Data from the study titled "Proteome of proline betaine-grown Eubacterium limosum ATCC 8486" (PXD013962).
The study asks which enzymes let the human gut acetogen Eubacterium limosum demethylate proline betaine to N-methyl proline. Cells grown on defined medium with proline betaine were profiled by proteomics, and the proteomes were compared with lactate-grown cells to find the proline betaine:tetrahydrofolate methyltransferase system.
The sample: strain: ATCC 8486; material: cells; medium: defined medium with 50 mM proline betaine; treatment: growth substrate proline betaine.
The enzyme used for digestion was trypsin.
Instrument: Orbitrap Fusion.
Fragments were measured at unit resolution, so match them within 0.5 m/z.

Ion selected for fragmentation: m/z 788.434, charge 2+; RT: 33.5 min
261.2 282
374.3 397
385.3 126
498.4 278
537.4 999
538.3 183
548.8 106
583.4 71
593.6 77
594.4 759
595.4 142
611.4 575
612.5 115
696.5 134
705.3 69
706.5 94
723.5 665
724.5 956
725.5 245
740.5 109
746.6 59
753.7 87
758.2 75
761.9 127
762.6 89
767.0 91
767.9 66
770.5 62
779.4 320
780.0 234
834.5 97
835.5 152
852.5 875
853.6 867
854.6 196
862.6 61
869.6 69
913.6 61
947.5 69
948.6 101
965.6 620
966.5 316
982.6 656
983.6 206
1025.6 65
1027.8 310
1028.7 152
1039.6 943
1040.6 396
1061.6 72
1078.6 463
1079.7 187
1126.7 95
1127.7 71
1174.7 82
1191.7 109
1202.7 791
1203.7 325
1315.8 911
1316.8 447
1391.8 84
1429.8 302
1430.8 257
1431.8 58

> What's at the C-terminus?
Lysine, i.e. K.

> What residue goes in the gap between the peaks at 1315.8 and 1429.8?
The spacing of 114.0 matches asparagine (N), whose residue mass is 114.0.

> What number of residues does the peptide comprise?
Length: 14 residues.

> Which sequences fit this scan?
- AIAEILLEEGYINK - 99%

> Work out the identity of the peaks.
- 537.4: y_4
- 724.5: b_7
- 1039.6: b_10
- 1315.8: b_12
- 852.5: y_7
- 1202.7: b_11
- 594.4: y_5
- 723.5: y_6
- 982.6: b_9
- 965.6: y_8
- 611.4: b_6
- 1078.6: y_9
- 1316.8: b_12 isotope
- 374.3: y_3
- 1040.6: b_10 isotope
- 1203.7: b_11 isotope
- 779.4: parent-18^2+
- 966.5: y_8 isotope
- 1429.8: b_13
- 261.2: y_2
- 498.4: b_5
- 1430.8: b_13 isotope
- 725.5: b_7 isotope
- 983.6: b_9 isotope
- 1079.7: y_9 isotope
- 538.3: y_4 isotope
- 835.5: y_7-17 or b_8-18
- 595.4: y_5 isotope
- 696.5: y_12^2+ or a_7
- 385.3: b_4
- 612.5: b_6 isotope
- 1191.7: y_10
- 948.6: y_8-17
- 834.5: y_7-18
- 706.5: b_7-18
- 1391.8: y_12
- 1174.7: y_10-17 or a_11
- 593.6: b_6-18
- 1061.6: y_9-17
- 583.4: a_6
- 705.3: y_6-18
- 947.5: y_8-18

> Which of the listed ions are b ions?
b4, b5, b6, b7, b9, b10, b11, b12 and b13.